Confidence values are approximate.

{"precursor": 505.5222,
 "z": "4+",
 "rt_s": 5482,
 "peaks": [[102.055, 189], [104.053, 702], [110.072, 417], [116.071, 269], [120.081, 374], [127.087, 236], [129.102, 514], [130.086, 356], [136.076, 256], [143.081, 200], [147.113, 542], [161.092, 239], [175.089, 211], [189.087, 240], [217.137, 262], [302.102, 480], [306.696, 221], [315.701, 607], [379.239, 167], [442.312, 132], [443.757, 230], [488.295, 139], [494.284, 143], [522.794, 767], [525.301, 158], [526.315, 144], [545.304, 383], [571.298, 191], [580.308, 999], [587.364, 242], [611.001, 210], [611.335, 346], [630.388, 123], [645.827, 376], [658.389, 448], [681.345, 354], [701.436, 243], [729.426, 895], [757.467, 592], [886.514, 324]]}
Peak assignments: 147.113 -> y1 | 488.295 -> y4 | 587.364 -> y5 | 757.467 -> y7 | 379.239 -> y7^2 | 886.514 -> y8 | 443.757 -> y8^2 | 494.284 -> y9^2 | 522.794 -> y10^2 | 580.308 -> y11^2 | 645.827 -> y12^2 | 681.345 -> y13^2 | 611.001 -> y17^3 | 189.087 -> b2 | 545.304 -> b5 | 658.389 -> b6 | 729.426 -> b7 | 129.102 -> y1-18 | 130.086 -> y1-17 | 571.298 -> y11-18^2 | 161.092 -> a2 | 102.055 -> imm. E | 104.053 -> imm. M | 611.335 -> y17^3 iso1
Possible sequences:
1) STVRTIAMDGTEGLVRGQK: very strong
PTMs: none; Molecular formula: C83H147N27O29S; Explained intensity: 69%; Backbone bonds with an ion: 12 of 18; From protein: ATP synthase F(1) complex subunit beta, mitochondrial (ATP5F1B, P06576); Position in protein: 106-124; Species: Homo sapiens; Precursor neutral mass: 2018.060 Da

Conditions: The sample was sourced from Homo sapiens. Recorded for this sample: method: Q Exactive, LC-MS/MS. The data were collected using HCD fragmentation.